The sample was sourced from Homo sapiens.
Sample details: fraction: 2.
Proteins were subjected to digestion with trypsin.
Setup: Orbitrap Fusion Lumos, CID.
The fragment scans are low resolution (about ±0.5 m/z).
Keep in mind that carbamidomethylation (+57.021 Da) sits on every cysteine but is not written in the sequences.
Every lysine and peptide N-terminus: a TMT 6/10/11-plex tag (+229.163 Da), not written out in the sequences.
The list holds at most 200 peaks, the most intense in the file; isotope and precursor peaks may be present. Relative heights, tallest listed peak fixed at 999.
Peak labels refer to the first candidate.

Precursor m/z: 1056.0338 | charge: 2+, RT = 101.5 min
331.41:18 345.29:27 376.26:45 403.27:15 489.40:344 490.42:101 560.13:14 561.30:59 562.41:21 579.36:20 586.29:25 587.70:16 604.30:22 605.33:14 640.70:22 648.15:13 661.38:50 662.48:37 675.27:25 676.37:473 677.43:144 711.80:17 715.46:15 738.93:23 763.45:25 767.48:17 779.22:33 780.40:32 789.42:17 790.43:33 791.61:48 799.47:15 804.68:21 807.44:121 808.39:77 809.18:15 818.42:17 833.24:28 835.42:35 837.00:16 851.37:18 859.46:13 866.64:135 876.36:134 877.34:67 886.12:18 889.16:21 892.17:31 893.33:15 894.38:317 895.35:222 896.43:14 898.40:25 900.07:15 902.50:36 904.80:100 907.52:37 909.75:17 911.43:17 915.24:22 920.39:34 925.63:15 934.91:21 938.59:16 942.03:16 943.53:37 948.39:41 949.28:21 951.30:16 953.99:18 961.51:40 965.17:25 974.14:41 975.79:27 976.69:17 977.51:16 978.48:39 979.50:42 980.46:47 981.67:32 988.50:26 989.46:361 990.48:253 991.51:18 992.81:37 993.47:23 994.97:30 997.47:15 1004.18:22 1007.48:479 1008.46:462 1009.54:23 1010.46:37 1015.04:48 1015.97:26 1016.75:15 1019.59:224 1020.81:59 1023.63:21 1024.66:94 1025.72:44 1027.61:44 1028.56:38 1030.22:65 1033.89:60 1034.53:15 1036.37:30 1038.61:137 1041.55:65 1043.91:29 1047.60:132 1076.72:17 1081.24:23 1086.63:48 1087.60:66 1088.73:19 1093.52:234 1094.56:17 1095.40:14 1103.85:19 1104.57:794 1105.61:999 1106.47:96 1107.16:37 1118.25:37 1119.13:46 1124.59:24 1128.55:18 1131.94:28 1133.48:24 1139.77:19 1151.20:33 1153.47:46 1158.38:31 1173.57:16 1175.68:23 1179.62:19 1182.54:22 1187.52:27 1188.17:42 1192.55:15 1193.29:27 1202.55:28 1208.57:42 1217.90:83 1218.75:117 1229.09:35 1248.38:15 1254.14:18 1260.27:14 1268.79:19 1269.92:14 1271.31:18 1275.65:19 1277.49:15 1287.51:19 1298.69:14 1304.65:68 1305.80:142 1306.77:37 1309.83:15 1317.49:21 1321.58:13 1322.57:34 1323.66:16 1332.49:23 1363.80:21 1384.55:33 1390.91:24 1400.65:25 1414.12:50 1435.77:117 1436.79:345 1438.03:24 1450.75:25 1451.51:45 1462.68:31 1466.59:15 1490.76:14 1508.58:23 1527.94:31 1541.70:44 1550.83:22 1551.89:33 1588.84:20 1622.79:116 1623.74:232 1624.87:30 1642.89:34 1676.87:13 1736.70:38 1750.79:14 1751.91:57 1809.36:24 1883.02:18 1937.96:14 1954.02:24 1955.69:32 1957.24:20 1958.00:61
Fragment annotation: 376.26 y1 +K, 489.40 y2 +L, 661.38 y4 +GD, 1217.90 y9, 1435.77 y11 +MS, 1550.83 y12 +D, 561.30 b3 +MEA, 676.37 b4 +D, 807.44 b5 +M, 894.38 b6 +S, 1322.57 b10, 1450.75 b11 +Q, 1622.79 b13 +GD, 902.50 y6-H2O, 876.36 b6-H2O, 989.46 b7-H2O, 979.50 a7, 1007.48 y7 or b7, 1104.57 y8 or b8, 562.41 b3 iso1, 677.43 b4 iso1, 808.39 b5 iso1, 877.34 b6-H2O iso1, 895.35 b6 iso1, 990.48 b7-H2O iso1, 1323.66 b10 iso1
ID: MEADMSIPSMQGDLK
P(correct): 0.99
Formula: C83[13C]8H153N19[15N]2O29S3
Calculated mass: 2110.0514 Da
Mass error: +0.8 ppm
Matched intensity: 36%
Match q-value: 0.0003
Order not shown by the fragments: M1-A3, I7-M10, G12-D13